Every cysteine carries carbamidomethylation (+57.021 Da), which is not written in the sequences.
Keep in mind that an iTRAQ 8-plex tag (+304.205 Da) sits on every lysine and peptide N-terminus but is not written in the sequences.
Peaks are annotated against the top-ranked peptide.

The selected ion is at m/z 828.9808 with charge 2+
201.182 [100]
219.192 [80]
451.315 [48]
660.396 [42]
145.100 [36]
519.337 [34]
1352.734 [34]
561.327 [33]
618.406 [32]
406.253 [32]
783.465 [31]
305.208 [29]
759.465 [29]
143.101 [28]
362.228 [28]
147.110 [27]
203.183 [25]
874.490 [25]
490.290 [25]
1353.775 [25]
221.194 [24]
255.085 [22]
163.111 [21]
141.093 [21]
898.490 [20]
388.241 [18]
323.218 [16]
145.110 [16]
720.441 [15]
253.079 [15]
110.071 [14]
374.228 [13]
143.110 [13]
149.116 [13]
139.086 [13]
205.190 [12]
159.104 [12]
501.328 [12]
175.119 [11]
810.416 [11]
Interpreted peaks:
- 451.32: y1 +K
- 783.47: y4 +GQF
- 898.49: y5 +N[Deamidated]
- 490.29: b2 +GQ
- 561.33: b3 +A
- 660.40: b4 +V
- 759.47: b5 +V
- 874.49: b6 +N[Deamidated]
What it could be:
1. GQAVVN[Deamidated]GQFK (very high)
Precursor error: +0.9 ppm
Source protein: thioredoxin-dependent peroxiredoxin (C7M84_023653, A0A3R7PDX7)
Order not fixed by the main ion series: G1-Q2, G7-F9

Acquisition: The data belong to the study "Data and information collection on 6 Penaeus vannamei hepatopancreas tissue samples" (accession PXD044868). The sample was taken from Penaeus vannamei. Sample details: material: hepatopancreas; treatment: white spot syndrome virus infection; time: 12 h post infection. The peptides result from digestion with trypsin. Instrument: Q Exactive HF.